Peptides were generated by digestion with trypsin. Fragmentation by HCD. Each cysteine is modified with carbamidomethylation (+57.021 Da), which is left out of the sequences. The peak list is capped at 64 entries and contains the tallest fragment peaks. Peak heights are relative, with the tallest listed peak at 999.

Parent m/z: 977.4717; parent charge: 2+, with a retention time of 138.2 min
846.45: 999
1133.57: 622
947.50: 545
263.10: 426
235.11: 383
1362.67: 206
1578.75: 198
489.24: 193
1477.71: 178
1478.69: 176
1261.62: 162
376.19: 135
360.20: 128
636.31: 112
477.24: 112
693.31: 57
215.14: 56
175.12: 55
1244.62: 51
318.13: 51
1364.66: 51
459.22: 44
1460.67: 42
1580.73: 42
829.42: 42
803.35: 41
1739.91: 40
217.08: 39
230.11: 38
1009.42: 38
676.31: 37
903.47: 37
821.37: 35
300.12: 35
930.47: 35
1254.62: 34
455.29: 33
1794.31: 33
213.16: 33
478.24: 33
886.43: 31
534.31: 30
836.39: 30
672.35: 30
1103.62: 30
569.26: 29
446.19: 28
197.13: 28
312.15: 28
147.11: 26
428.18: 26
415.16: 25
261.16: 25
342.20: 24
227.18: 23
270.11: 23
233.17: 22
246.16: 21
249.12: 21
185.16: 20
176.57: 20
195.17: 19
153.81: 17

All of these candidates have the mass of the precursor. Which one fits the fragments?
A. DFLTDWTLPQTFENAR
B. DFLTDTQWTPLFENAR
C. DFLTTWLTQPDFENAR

B, which is DFLTDTQWTPLFENAR.

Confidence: 99%
Peak labels: y1 at 175.12; internal LT-H2O at 197.13; internal LT at 215.14; internal TD at 217.08; internal TQ at 230.11; internal FL-CO at 233.17; a2 at 235.11; y2 at 246.16; internal FL at 261.16; b2 at 263.10; internal TDT-H2O at 300.12; internal TDT at 318.13; y3 at 360.20; b3 at 376.19; internal TDTQ at 446.19; b4-H2O at 459.22; b4 at 477.24; y4 at 489.24; y5 at 636.31; b6 at 693.31; b7-H2O at 803.35; b7 at 821.37; y7-NH3 at 829.42; y7 at 846.45; y8-NH3 at 930.47; y8 at 947.50; y9 at 1133.57; y10-NH3 at 1244.62; y10 at 1261.62; y11 at 1362.67; y12-NH3 at 1460.67; y12 at 1477.71; y13 at 1578.75